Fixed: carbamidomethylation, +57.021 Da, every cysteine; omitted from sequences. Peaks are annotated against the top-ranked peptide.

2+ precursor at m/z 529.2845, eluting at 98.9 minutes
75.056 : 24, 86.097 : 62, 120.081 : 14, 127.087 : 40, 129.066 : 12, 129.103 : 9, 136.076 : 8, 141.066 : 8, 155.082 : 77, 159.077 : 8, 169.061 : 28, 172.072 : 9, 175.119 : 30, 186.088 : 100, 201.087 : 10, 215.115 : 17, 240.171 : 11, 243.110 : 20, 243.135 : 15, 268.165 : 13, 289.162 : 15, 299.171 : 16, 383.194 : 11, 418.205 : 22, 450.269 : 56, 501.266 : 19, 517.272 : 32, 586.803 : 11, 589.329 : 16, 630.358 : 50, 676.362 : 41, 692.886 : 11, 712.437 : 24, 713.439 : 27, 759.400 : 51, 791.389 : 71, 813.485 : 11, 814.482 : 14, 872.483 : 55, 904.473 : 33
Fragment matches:
- 175.119: y(1)
- 289.162: y(2)
- 418.205: y(3)
- 517.272: y(4)
- 630.358: y(5)
- 759.400: y(6)
- 872.483: y(7)
- 186.088: b(2)
- 299.171: b(3)
- 169.061: b(2)-NH3
- 243.135: internal LE
- 86.097: imm L/I
Best candidate: GQLELVENR
Match probability: 99%
Molecular formula: C44H76N14O16
Calculated mass: 1056.5564 Da
Precursor error: -1.8 ppm
Explained intensity: 43%
Bonds covered: 7 of 8
Precursor neutral mass: 1056.554 Da
Residues whose order the peaks leave open: G1-Q2

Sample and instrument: Experimental condition: organism: Synechococcus; treatment: cyanophage infection. The proteins had been digested by trypsin. Instrument = Q Exactive; fragmentation = HCD.